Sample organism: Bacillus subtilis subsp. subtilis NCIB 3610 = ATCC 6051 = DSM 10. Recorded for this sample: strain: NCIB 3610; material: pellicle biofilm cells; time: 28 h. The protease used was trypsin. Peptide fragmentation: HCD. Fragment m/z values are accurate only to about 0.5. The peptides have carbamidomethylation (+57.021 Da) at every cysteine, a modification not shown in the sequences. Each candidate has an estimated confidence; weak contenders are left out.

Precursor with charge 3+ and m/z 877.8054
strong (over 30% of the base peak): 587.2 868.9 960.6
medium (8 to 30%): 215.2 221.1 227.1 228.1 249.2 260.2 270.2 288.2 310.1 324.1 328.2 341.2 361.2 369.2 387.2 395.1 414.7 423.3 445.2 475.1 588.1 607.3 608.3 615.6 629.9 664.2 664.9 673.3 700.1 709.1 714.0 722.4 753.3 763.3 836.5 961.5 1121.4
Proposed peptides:
#1 WTVLHDLQQHSVINPYIPETIK (almost certain)
Explained intensity: 47% | Source protein: Endospore coat-associated protein YheC (yheC, O07544) | Taxon: Bacillus subtilis | Precursor neutral mass: 2630.394 Da | Residues whose order the peaks leave open: W1-T2, L4-Q9, V12-N14, P15-I17, P18-E19, I21-K22
Ions assigned:
ion	m/z
y5	587.2
y8	960.6
b3-H2O	369.2
b11²⁺	673.3
b14²⁺	836.5
y5 13C	588.1
b2	288.2
b2-H2O	270.2
y2	260.2
b12-H2O²⁺	714.0
b9	1121.4
y3	361.2
b3	387.2
b10²⁺	629.9
y8 13C	961.5